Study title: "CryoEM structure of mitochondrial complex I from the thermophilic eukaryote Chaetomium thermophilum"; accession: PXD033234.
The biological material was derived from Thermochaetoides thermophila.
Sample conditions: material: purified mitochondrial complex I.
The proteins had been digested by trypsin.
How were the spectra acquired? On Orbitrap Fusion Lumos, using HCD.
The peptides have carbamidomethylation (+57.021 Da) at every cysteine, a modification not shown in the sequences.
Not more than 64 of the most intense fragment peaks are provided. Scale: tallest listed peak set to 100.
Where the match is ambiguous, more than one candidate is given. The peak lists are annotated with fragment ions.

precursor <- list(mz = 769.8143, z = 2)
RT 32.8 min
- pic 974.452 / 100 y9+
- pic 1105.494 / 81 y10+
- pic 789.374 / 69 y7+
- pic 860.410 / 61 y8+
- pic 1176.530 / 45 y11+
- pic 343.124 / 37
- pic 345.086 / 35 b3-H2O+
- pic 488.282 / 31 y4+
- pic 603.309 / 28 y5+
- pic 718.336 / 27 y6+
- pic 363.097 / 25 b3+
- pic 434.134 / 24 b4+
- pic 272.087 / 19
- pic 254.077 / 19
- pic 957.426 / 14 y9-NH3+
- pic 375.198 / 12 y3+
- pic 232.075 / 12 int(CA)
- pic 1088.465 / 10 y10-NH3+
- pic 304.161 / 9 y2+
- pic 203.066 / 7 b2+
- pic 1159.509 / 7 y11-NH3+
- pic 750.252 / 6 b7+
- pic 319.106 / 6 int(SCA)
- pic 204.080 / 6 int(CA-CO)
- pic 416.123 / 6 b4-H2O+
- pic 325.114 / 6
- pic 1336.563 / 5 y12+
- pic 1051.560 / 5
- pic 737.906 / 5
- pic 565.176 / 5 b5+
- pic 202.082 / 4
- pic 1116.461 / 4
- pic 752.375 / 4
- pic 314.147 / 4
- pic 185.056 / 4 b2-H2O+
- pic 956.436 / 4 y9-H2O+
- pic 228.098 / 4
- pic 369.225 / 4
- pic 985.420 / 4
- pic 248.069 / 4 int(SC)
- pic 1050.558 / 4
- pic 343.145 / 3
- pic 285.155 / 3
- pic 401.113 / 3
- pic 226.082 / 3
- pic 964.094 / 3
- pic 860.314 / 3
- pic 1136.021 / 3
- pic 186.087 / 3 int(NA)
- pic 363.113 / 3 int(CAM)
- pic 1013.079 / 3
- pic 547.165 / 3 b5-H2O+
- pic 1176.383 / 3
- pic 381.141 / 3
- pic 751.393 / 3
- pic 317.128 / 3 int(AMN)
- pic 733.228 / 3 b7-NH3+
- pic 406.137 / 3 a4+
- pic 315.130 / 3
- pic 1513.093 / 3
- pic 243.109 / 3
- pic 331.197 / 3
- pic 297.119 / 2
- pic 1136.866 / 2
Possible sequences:
1. DSCAMNAADDLAER [near certain]
Chemical formula: C58H95N19O26S2 | Theoretical neutral mass: 1537.6137 Da | Bonds covered: 11 of 13 | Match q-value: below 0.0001 | Protein: chitin synthase (CTHT_0030070, G0S3N9) | Position in protein: 73-86 | Protein's organism: Chaetomium thermophilum | Measured neutral mass: 1537.614 Da | Residues whose order the peaks leave open: D1-S2, E13-R14